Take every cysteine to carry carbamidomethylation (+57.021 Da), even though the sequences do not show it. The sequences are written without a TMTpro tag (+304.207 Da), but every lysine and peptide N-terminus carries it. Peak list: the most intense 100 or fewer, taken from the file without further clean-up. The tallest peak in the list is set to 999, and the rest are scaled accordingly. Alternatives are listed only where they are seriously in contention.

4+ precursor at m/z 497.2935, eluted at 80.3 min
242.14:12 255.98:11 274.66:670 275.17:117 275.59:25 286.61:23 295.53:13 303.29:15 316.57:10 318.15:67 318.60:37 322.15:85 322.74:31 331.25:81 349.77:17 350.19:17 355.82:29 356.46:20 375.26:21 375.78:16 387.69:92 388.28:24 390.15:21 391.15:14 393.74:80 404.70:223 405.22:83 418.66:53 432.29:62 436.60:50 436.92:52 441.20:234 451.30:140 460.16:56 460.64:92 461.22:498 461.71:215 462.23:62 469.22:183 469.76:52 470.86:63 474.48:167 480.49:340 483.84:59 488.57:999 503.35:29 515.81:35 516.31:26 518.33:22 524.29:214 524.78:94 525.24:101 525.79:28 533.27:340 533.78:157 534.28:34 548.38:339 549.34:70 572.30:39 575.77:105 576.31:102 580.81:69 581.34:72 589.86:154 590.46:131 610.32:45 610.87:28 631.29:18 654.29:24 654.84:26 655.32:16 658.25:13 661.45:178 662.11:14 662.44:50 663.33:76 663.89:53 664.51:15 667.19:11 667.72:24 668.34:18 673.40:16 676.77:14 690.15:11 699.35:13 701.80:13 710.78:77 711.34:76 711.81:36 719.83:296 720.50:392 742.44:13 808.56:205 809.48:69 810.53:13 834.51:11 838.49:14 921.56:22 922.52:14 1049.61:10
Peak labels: 451.30 -> y1, 548.38 -> y2, 274.66 -> y2^2+, 375.26 -> y4^2+, 469.22 -> y6^2+, 533.27 -> y7^2+, 589.86 -> y8^2+, 663.33 -> y9^2+, 503.35 -> b2, 590.46 -> b3, 661.45 -> b4, 331.25 -> b4^2+, 808.56 -> b5, 921.56 -> b6, 461.22 -> b6^2+, 575.77 -> b8^2+, 719.83 -> b11^2+, 524.29 -> y7-H2O^2+, 549.34 -> y2 isotope, 809.48 -> b5 isotope, 922.52 -> b6 isotope
ID: VVSAFLQTSNSPK
Confidence: 99%
PTMs: only the fixed ones
Calculated mass: 1985.1443 Da
Mass error: +0.3 ppm
Share of listed intensity explained: 41%
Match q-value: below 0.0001
Protein's organism: Streptomyces formicae
Measured neutral mass: 1985.145 Da
Order not fixed by the main ion series: V1-V2, N10-S11

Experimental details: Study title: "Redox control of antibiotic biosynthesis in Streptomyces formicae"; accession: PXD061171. Species of origin: Streptomyces formicae. Sample conditions: material: whole-cell biomass; medium: SFM agar; time: 5 days growth. Proteins were proteolysed with trypsin. Tandem mass spectra were obtained on Orbitrap Eclipse by means of CID fragmentation. MS2 resolution: low (0.5 m/z tolerance).